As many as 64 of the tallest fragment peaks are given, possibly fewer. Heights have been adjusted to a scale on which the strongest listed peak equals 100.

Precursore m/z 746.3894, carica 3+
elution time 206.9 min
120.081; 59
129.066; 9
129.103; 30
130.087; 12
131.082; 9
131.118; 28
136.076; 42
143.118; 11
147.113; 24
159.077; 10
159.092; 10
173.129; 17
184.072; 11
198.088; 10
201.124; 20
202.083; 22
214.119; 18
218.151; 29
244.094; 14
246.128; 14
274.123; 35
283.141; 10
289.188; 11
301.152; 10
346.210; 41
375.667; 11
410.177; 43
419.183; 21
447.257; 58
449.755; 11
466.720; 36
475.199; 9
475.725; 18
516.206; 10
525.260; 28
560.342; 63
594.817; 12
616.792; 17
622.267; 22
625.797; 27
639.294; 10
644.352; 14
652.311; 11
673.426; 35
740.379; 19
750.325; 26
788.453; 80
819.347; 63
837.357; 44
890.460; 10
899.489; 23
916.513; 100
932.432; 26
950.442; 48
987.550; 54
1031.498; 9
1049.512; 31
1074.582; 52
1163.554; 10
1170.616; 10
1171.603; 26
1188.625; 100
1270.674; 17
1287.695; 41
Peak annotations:
y1 +K	147.113
y2 +A	218.151
y3 +A	289.188
y4 +G	346.210
y5 +T	447.257
y6 +L	560.342
y7 +I	673.426
y8 +D	788.453
y9 +Q	916.513
y10 +A	987.550
y11 +S	1074.582
y12 +N	1188.625
y12++	594.817
y13 +V	1287.695
y13++	644.352
b2 +LC[Carbamidomethyl]	274.123
b5 +GSG	475.199
b6 +F	622.267
b7 +Q	750.325
b8 +S	837.357
b9 +I	950.442
b10 +V	1049.512
b11 +N	1163.554
y1-H2O	129.103
y1-NH3	130.087
y2-NH3	201.124
y9-NH3	899.489
y9-H2O++	449.755
y12-H2O	1170.616
y12-NH3	1171.603
y13-NH3	1270.674
b8-H2O	819.347
b9-H2O	932.432
b10-H2O	1031.498
a2	246.128
precursor-H2O+++	740.379
internal GA	129.066
internal SA-CO	131.082
internal SA	159.077
internal NS-H2O	184.072
internal NS	202.083
internal VN	214.119
internal QD	244.094
internal VNS-H2O	283.141
internal VNS	301.152
F immonium	120.081
Hits:
  LC[Carbamidomethyl]GSGFQSIVNSAQDILTGAAK: secure, 99%
Elemental formula: C95H157N27O33S | Error: +13.7 ppm | Cleavages seen: 18 of 21 | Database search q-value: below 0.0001 | Protein: Putative acetyl transferase (Bmat1, C6L8Q2) | Protein's organism: Bombyx mori | Neutral mass: 2236.146 Da

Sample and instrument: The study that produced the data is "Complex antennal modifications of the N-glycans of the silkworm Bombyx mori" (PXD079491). Sample source (organism): Bombyx mori. Cleaved with trypsin. Instrument and fragmentation method: Q Exactive HF, HCD.